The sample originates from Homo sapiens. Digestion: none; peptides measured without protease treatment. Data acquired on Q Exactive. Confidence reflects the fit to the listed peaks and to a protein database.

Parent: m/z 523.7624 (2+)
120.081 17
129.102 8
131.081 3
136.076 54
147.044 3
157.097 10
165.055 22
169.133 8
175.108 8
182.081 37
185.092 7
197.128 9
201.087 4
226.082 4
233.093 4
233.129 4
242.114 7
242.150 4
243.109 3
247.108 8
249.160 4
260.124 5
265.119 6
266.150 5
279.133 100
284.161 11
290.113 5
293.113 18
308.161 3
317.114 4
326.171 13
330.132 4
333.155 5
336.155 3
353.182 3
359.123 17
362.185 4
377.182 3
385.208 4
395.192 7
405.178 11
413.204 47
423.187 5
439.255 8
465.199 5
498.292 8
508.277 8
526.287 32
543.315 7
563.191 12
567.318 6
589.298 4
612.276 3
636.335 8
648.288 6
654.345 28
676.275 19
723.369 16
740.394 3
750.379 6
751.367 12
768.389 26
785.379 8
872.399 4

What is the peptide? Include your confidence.
SPVEIQNPY
Conf.: very strong, 99%

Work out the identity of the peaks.
182.081 [y1 +Y]; 279.133 [y2 +P]; 185.092 [b2 +SP]; 284.161 [b3 +V]; 413.204 [b4 +E]; 526.287 [b5 +I]; 654.345 [b6 +Q]; 768.389 [b7 +N]; 266.150 [b3-H2O]; 395.192 [b4-H2O]; 508.277 [b5-H2O]; 636.335 [b6-H2O]; 750.379 [b7-H2O]; 751.367 [b7-NH3]; 157.097 [a2]; 385.208 [a4]; 498.292 [a5]; 740.394 [a7]; 169.133 [internal-PV-CO]; 197.128 [internal-PV]; 242.150 [internal-IQ]; 243.109 [internal-QN]; 308.161 [internal-PVE-H2O]; 326.171 [internal-PVE]; 439.255 [internal-PVEI]; 567.318 [internal-PVEIQ]; 136.076 [imm(Y)]

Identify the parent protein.
Apoptosis-stimulating of p53 protein 2 (TP53BP2, Q13625), residues 783 to 791.

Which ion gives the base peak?
The ion observed at m/z 279.133 is y2. It represents the last 2 residues (PY), charge 1+.